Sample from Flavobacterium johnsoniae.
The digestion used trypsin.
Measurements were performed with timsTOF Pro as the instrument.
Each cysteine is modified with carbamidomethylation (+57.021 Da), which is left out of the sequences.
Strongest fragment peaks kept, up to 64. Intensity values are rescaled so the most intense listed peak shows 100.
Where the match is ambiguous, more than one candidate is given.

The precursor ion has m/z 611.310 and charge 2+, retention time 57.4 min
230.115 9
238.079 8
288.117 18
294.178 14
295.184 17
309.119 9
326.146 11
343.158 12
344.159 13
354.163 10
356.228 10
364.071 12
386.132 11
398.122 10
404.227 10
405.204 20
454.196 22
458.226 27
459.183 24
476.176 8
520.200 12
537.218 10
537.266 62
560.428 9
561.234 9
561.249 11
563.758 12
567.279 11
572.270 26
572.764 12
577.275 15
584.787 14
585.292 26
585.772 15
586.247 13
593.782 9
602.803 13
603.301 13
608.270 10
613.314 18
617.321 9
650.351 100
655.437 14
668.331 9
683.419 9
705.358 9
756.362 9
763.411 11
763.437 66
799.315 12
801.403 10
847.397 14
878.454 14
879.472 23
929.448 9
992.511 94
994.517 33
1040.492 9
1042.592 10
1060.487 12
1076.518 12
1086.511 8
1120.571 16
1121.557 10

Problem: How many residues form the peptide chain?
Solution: It has 10 residues.

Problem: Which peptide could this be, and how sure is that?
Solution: TQNDLLDQFK - 0.99

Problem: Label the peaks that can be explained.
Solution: 230.115 -> b2; 294.178 -> y2; 326.146 -> b3-H2O; 344.159 -> b3; 404.227 -> y3-H2O; 459.183 -> b4; 537.266 -> y4; 572.270 -> b5; 602.803 -> parent-NH3^2; 603.301 -> parent-NH3^2 M+1; 650.351 -> y5; 668.331 -> b6-NH3; 763.437 -> y6; 878.454 -> y7; 992.511 -> y8; 1120.571 -> y9

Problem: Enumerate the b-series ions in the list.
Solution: b2, b3, b4 and b5.

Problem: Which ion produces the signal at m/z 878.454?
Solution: At m/z 878.454 the ion is y7, which denotes the last 7 residues (DLLDQFK), charge 1+.

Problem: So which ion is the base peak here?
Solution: The signal at m/z 650.351 corresponds to y5, namely the last 5 residues (LDQFK), charge 1+.

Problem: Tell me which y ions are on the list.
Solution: y2, y4, y5, y6, y7, y8 and y9.